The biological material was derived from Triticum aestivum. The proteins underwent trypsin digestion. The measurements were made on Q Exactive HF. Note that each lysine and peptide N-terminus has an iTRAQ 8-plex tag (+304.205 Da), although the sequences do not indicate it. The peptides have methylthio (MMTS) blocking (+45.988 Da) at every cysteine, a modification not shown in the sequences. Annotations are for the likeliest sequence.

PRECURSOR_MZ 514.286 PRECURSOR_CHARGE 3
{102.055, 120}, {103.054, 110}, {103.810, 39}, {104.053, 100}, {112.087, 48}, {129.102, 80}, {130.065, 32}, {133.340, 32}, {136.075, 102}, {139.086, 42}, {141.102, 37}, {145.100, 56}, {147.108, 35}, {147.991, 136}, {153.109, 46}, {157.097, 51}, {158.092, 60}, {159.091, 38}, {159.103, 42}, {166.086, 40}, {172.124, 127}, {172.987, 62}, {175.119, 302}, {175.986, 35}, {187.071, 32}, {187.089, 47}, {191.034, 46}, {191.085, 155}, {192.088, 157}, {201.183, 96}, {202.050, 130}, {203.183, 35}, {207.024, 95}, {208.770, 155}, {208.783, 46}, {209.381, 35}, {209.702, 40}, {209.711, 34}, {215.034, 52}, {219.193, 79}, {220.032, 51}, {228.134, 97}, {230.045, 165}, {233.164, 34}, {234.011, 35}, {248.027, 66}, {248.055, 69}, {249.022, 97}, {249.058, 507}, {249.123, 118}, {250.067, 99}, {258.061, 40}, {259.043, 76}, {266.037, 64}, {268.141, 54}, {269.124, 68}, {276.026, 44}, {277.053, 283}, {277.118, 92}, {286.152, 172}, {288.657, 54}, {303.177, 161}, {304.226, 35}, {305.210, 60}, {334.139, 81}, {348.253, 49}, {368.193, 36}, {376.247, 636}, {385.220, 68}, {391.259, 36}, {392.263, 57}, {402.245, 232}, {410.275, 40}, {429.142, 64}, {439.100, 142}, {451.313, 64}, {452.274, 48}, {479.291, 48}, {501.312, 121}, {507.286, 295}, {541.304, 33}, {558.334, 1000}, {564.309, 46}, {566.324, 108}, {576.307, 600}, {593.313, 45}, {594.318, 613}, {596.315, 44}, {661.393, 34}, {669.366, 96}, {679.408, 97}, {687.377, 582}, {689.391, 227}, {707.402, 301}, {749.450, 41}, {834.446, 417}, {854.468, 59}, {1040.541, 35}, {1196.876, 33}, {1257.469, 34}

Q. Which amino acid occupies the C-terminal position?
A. The residue is arginine (R).

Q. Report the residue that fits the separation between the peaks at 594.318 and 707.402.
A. The gap amounts to 113.084; the matching residue is leucine or isoleucine (L/I) at residue mass 113.084.

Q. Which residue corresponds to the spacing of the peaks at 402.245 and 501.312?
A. The match is valine (V): gap 99.067, residue mass 99.068.

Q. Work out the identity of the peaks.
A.
175.12,y1
303.18,y2
402.25,y3
501.31,y4
558.33,y5
687.38,y6
834.45,y7
376.25,b1
507.29,b2
594.32,b3
707.40,b4
854.47,b5
1040.54,b7
158.09,y1-NH3
286.15,y2-NH3
385.22,y3-NH3
541.30,y5-NH3
669.37,y6-H2O
576.31,b3-H2O
689.39,b4-H2O
348.25,a1
479.29,a2
566.32,a3
679.41,a4
129.10,int(GV-CO)
157.10,int(GV)
187.07,int(EG)
228.13,int(VQ)
249.12,int(FE-CO)
277.12,int(FE)
334.14,int(FEG)
102.06,immonium E
104.05,immonium M
112.09,immonium R-NH3
305.21,whole tag

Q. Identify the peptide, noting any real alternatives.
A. AMSLFEGVVQR
Reliability: firm, 99%

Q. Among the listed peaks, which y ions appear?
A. y1, y2, y3, y4, y5, y6 and y7.

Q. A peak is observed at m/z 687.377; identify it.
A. That's y6 at m/z 687.377, in other words the last 6 residues (EGVVQR), charge 1+.

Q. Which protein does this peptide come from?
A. Damage-control phosphatase ARMT1-like metal-binding domain-containing protein (LOC123165060, A0A3B6TPT2), residues 131 to 141; number of other genes with the same peptide: 2.